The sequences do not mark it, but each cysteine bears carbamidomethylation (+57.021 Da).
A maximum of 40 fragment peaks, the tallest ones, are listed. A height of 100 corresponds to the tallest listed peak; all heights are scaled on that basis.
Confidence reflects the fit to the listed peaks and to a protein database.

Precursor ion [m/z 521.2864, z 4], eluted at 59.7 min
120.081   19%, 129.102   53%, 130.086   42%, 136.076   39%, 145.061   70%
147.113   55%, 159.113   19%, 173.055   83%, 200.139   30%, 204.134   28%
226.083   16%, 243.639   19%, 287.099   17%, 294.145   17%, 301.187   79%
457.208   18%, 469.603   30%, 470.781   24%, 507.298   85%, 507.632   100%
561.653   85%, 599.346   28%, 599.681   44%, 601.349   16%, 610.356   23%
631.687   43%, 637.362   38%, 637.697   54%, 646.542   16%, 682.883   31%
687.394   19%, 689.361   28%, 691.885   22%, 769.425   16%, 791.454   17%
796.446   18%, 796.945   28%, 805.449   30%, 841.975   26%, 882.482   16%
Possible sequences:
1) (carb)-ENLYIIRANHRGSLTPGK | 0.40
2) something unlisted | 0.60
Measured neutral mass: 2081.116 Da
Marked peaks:
507.632 y14^3+ isotope
507.298 y14^3+
561.653 y15^3+
173.055 b1
301.187 y3
145.061 a1
147.113 y1
637.697 y17^3+ isotope
129.102 y1-H2O
599.681 y16^3+ isotope
130.086 y1-NH3
136.076 imm. Y
637.362 y17^3+
469.603 y13^3+
599.346 y16^3+
204.134 y2
841.975 y15^2+
287.099 b2

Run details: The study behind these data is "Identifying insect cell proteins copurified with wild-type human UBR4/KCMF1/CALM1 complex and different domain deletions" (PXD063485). The sample was obtained from Trichoplusia ni. The protease used was trypsin. Setup: Orbitrap Exploris 480, HCD.